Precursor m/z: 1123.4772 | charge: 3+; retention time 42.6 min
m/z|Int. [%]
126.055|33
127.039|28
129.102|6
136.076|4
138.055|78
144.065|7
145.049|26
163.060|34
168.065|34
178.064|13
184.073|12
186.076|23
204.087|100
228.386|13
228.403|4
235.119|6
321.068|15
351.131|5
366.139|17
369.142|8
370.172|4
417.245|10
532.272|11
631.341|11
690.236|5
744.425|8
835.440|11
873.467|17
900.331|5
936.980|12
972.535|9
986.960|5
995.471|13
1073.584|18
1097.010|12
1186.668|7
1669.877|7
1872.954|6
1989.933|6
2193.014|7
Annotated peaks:
417.245 → y4+
532.272 → y5+ +D
631.341 → y6+ +V
744.425 → y7+ +I
873.467 → y8+ +E
972.535 → y9+ +V
1073.584 → y10+ +T
1186.668 → y11+ +L
1669.877 → y16+
835.440 → y16++
321.068 → b2+ +C[Carbamidomethyl]C[Carbamidomethyl]
690.236 → b6+
129.102 → y1-H2O+
900.331 → b8-NH3+
138.055 → oxonium HexNAc fragment
144.065 → oxonium HexNAc fragment
168.065 → oxonium HexNAc-2H2O
186.076 → oxonium HexNAc-H2O
204.087 → oxonium HexNAc
366.139 → oxonium HexHexNAc
995.471 → Y0++
1097.010 → Y1++
1989.933 → Y0+
2193.014 → Y1+
370.172 → int PSGQ
Top hit: C[Carbamidomethyl]C[Carbamidomethyl]PSGQN[Glycan:HexNAc2Hex6]LTVEIVDGNVK
Confidence: 90%
PTMs: carbamidomethylation on C1, carbamidomethylation on C2 and an N-glycan of composition HexNAc2Hex6 on N7
Elemental formula: C133H222N26O70S2
Theoretical neutral mass: 3367.4053 Da
Error: +1.3 ppm
Backbone bonds with an ion: 10 of 17
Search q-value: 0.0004
Order not fixed by the main ion series: P3-Q6, G15-K18

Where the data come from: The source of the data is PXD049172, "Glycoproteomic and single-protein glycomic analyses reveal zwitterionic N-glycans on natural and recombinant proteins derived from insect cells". Organisms in this study: Spodoptera frugiperda and Trichoplusia ni. Conditions of this sample: strain: Sf9; material: whole cell lysate; medium: IPL-41 medium without additives; time: 4 days; extract: tryptic glycopeptides, IP-HILIC enriched; fraction: IP-HILIC fraction 35. Protein digestion was performed with trypsin. Measured on Orbitrap Exploris 480.